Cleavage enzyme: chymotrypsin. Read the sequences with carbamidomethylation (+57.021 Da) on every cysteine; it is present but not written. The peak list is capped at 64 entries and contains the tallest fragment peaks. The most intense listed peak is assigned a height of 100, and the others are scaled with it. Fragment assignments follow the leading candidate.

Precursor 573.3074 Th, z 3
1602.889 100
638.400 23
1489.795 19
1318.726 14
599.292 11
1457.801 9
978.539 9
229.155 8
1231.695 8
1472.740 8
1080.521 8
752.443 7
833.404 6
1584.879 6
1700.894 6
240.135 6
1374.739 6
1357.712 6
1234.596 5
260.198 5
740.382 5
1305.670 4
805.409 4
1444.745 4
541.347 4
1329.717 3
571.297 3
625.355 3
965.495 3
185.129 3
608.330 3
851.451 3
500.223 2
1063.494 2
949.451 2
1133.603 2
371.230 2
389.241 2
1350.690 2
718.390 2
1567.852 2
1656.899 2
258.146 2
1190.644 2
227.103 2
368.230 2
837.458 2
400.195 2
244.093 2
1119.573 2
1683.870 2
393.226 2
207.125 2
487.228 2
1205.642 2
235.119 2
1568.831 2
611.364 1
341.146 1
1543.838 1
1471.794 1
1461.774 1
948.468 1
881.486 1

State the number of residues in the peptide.
Number of residues: 15.

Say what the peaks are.
227.10	int(PE)
229.16	y2
244.09	b2
341.15	int(PEN)
368.23	y3-17
400.20	b3
487.23	b4
541.35	y5
638.40	y6
740.38	b6
752.44	y7
881.49	y8
948.47	b8-18
949.45	b8-17
978.54	y9
1063.49	b9-17
1080.52	b9
1231.70	y11
1234.60	b11
1318.73	y12
1457.80	y13-17
1472.74	b13-17
1584.88	y14-18
1602.89	y14

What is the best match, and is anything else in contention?
1. DQRSPRPENPGVRPL: firm, 99%